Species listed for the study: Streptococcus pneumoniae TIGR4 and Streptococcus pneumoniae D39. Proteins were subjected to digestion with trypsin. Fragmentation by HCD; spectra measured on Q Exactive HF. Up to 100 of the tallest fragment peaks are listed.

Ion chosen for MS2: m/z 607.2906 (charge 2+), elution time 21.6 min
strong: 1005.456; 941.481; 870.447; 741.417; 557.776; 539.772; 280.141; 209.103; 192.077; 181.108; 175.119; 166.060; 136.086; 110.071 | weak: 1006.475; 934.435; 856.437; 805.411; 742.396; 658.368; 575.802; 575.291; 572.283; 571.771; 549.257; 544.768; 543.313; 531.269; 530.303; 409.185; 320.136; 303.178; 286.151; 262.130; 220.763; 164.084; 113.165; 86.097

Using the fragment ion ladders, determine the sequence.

For precursor m/z 607.2906 and charge 2+: neutral mass 1212.567 Da.

The y series is read from the C-terminus and starts from water plus a proton (19.018):
y1 175.119: +156.101 = R
y2 303.178: +128.059 = Q
y4 530.303: +227.125 = possibly A + R, or L/I + N, or Q + V
y5 658.368: +128.065 = Q
y6 805.411: +147.043 = M(+15.99)
y7 934.435: +129.024 = E
From the last y ion to the intact peptide (MH+): 279.14 = an unread stretch

b series, read from the N-terminus, starting from a proton (1.007):
b2 209.103: +208.096 = possibly A + H
b3 280.141: +71.038 = A
b4 409.185: +129.044 = E

So far the sequence reads {208.096}AEM[Oxidation]Q{227.125}QR, with masses in place of the unread parts.

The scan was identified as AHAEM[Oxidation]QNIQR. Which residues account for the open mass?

Gap 208.096 -> AH (208.096)
Gap 227.125 -> NI (227.127)
Calculated mass 1212.567 Da; observed 1212.567 Da.

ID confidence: 99%
Fragment annotation:
ion	m/z
immonium L/I	86.097
immonium H	110.071
y1+	175.119
a2+	181.108
b2+	209.103
b3-H2O+	262.130
b3+	280.141
y2-NH3+	286.151
y2+	303.178
b4+	409.185
y4+	530.303
y9-CH4SO++	539.772
y9++	571.771
parent-CH4SO++	575.291
y5+	658.368
y6+	805.411
y7-CH4SO+	870.447
y7+	934.435
y8-CH4SO+	941.481